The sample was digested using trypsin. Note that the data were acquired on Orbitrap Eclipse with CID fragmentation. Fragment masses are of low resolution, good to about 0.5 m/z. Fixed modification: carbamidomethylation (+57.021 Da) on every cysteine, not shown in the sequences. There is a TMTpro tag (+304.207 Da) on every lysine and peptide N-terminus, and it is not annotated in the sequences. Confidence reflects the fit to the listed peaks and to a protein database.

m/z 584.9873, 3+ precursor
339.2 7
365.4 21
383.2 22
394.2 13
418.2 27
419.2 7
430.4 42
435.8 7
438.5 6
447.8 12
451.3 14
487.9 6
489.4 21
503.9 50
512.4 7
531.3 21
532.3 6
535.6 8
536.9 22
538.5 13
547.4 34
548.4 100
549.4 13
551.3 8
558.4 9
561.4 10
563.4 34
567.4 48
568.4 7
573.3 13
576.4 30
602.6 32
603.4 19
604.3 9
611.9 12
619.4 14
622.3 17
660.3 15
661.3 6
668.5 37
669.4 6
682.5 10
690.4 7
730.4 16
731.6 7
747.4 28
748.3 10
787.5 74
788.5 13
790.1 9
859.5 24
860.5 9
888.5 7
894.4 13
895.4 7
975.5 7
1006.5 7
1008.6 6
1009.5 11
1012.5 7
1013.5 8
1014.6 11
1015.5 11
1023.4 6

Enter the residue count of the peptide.
Its length is 12 residues.

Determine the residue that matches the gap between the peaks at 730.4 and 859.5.
Observed difference: 129.1. Matching residue: glutamate (E). Residue mass: 129.0.

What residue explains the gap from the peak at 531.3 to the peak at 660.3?
Spacing 129.0 -> glutamate (E), residue mass 129.0.

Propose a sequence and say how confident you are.
LALQEFSELNER [0.99]

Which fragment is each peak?
m/z 418.2: b(1) or y(3)
m/z 430.4: b(5)^2
m/z 447.8: y(7)^2
m/z 489.4: b(2)
m/z 503.9: b(6)^2
m/z 512.4: y(8)^2
m/z 531.3: y(4)
m/z 532.3: y(4) iso1
m/z 538.5: b(7)-H2O^2
m/z 547.4: b(7)^2
m/z 567.4: y(9)-H2O^2
m/z 576.4: y(9)^2
m/z 611.9: b(8)^2
m/z 660.3: y(5)
m/z 661.3: y(5) iso1
m/z 668.5: y(11)^2 or b(9)^2
m/z 730.4: b(4)
m/z 731.6: b(4) iso1
m/z 747.4: y(6)
m/z 748.3: y(6) iso1
m/z 790.1: b(11)^2
m/z 859.5: b(5)
m/z 860.5: b(5) iso1
m/z 894.4: y(7)
m/z 895.4: y(7) iso1
m/z 1023.4: y(8)

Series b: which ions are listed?
b2, b4, b5, b6, b7, b8 and b11.

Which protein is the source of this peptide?
Serine/threonine-protein kinase MRCK beta (CDC42BPB, Q9Y5S2), residues 572 to 583.

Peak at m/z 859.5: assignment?
You are looking at b(5) at m/z 859.5, which corresponds to the first 5 residues (LALQE), charge 1+.